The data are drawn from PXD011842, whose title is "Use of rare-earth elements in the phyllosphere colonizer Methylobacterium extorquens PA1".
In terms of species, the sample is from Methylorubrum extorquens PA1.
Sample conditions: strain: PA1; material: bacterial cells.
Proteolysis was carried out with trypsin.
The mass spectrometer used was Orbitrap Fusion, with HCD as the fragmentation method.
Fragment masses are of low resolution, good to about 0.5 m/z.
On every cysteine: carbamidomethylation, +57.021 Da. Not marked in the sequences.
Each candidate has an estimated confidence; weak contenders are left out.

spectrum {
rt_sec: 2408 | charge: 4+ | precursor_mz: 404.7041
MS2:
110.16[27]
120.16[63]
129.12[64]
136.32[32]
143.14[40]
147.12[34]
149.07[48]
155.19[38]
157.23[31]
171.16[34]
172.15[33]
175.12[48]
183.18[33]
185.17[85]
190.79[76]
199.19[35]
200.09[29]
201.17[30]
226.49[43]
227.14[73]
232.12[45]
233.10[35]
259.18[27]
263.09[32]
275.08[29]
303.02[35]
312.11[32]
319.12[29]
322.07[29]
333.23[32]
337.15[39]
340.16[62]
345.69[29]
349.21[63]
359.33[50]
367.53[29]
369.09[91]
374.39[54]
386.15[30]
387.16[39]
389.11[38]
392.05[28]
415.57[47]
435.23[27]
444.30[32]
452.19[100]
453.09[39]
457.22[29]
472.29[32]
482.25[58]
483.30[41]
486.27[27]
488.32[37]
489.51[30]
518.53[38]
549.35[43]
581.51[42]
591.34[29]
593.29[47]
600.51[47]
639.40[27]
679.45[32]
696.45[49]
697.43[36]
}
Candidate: [+43.0058]-RHDPELEDVLHGR, very likely, 90%
Mods: carbamylation on the N-terminus
Calculated mass: 1614.7863 Da
Mass error: +0.6 ppm
Protein: Phosphoenolpyruvate carboxylase (ppc, A0A1S1P929)
Residues: 44-56
Taxon: Methylorubrum extorquens
Neutral mass: 1614.787 Da
Interpreted peaks:
110.16 → immonium H
175.12 → y1
232.12 → y2
275.08 → b4^2
319.12 → b2-18
337.15 → b2
369.09 → y3
435.23 → b3-17
452.19 → b3
453.09 → b3 iso1
482.25 → y4
518.53 → b8^2
549.35 → b4
581.51 → y5
696.45 → y6